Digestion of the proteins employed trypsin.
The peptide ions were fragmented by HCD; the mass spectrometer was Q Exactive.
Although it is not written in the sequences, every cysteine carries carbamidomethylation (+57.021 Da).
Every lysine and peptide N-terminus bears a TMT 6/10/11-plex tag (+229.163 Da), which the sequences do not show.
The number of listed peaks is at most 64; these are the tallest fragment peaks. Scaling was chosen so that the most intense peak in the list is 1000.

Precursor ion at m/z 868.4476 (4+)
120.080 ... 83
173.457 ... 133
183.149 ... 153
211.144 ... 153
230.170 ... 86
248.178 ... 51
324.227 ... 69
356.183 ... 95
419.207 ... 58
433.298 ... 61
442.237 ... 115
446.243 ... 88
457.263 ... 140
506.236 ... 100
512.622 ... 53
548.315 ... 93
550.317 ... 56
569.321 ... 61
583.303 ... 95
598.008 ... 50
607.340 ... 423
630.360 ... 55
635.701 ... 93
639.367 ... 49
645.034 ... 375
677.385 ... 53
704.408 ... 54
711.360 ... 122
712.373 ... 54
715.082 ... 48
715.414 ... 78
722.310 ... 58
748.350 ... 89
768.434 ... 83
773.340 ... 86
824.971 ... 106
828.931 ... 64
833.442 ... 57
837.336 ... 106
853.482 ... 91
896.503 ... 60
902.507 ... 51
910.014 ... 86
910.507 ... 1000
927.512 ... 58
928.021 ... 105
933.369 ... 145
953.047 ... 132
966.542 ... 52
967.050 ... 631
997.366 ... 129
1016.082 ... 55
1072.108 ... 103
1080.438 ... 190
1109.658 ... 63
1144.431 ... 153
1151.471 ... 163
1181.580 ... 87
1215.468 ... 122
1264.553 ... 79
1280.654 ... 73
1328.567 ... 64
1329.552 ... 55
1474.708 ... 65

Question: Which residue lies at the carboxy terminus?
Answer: Residue: arginine (R).

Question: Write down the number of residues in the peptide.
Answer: Its length is 27 residues.

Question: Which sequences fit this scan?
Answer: TDHQPIKEGALGNIPIIAFCDTDSPM[Oxidation]R - 99%

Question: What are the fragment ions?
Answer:
120.08: Imm-F
183.15: PI-CO internal
211.14: PI internal
230.17: intact tag
324.23: IPI internal
356.18: b4^2
419.21: y3
442.24: y4-CH4SO
446.24: b2
506.24: y4
512.62: b10^3
550.32: b11^3
569.32: b12^3
583.30: b3
607.34: b13^3
645.03: b14^3
677.39: b15^3
704.41: b8^2
711.36: b4
715.08: b16^3
715.41: b16^3 isotope
722.31: y6
768.43: b10^2
773.34: y7-CH4SO
824.97: b11^2
837.34: y7
853.48: b12^2
910.51: b13^2
933.37: y8-CH4SO
967.05: b14^2
997.37: y8
1072.11: b16^2
1080.44: y9-CH4SO
1144.43: y9
1151.47: y10-CH4SO
1215.47: y10
1264.55: y11-CH4SO
1328.57: y11

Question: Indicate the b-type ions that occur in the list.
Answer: b2, b3, b4, b8, b10, b11, b12, b13, b14, b15 and b16.